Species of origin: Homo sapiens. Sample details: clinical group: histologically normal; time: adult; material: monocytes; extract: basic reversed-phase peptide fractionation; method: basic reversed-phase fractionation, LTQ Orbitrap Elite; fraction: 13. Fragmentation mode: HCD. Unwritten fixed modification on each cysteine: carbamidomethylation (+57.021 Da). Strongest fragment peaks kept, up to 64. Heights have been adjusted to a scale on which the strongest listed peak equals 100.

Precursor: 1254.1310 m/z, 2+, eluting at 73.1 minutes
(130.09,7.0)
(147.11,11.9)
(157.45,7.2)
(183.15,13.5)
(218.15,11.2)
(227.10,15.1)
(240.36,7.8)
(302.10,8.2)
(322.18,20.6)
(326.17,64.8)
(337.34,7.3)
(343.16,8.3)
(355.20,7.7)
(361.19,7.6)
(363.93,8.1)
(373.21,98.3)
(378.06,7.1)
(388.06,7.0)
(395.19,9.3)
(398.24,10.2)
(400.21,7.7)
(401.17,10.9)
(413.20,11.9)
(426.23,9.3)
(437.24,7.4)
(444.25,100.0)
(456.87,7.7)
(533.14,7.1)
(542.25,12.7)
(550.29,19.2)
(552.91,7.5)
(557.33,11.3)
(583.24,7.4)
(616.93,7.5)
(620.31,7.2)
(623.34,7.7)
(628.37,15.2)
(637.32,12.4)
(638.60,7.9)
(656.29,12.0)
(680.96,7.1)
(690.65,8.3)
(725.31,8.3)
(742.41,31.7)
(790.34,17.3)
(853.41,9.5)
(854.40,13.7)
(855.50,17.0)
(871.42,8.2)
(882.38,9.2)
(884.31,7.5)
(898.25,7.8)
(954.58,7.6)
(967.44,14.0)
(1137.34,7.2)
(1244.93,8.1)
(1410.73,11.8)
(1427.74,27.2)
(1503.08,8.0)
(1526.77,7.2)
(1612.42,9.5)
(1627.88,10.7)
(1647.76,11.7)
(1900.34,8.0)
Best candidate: [Gln->pyro-Glu]-QLPLDSENSINTEEVINAIAPEK (0.99)
Formula: C108H175N27O41
Theoretical neutral mass: 2506.2439 Da
Error: +1.4 ppm
Matched intensity: 61%
Taxon: Homo sapiens
Neutral mass: 2506.247 Da
Order not fixed by the main ion series: Q1-P3, L4-D5, E7-N8, N11-V15, P21-E22
Ions assigned: 444.25 [y4]; 373.21 [y3]; 326.17 [int. PLD]; 742.41 [y7]; 1427.74 [y13]; 322.18 [b3]; 550.29 [b5]; 855.50 [y8]; 628.37 [y6]; 227.10 [int. PE]; 967.44 [b9]; 542.25 [int. PLDSE]; 637.32 [b6]; 656.29 [int. PLDSEN]; 147.11 [y1]; 413.20 [int. PLDS]; 1410.73 [y13-NH3]; 557.33 [y5]; 1627.88 [y15]; 398.24 [int. VINA]; 426.23 [y4-H2O]; 355.20 [y3-H2O]; 130.09 [y1-NH3]